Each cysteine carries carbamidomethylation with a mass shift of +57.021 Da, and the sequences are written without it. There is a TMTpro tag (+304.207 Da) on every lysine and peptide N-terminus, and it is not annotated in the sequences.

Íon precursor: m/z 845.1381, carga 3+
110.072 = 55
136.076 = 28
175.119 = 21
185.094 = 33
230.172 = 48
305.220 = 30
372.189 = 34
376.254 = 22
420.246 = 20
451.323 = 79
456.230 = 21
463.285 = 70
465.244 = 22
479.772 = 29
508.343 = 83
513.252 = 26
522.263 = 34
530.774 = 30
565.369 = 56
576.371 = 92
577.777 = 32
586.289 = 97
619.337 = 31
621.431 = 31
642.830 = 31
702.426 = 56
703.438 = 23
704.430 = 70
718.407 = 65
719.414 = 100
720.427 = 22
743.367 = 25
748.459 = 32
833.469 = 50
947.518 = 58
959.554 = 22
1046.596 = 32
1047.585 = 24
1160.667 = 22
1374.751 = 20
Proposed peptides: {"ASIQENVLPDSPLYHNK": "99%"}
Chemical formula: C101[13C]14H183N25[15N]4O34 | Monoisotopic mass: 2532.3833 Da | Bonds covered: 11 of 16 | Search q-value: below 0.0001 | Protein match: Sphingomyelin phosphodiesterase 4 (Smpd4, Q6ZPR5) | Protein's organism: Mus musculus | Precursor neutral mass: 2532.392 Da | Order not shown by the fragments: P9-Y14
Assignments: 451.32: y1 +K, 565.37: y2 +N, 702.43: y3 +H, 1374.75: y9, 376.25: b1 +A, 463.29: b2 +S, 576.37: b3 +I, 704.43: b4 +Q, 833.47: b5 +E, 947.52: b6 +N, 1046.60: b7 +V, 185.09: internal SP, 110.07: Imm-H, 136.08: Imm-Y

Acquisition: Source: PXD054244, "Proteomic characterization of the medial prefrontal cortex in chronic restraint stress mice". The biological source of the sample is Mus musculus. Experimental condition: material: medial prefrontal cortex. Enzyme used for proteolysis: trypsin. The data come from Orbitrap Fusion Lumos.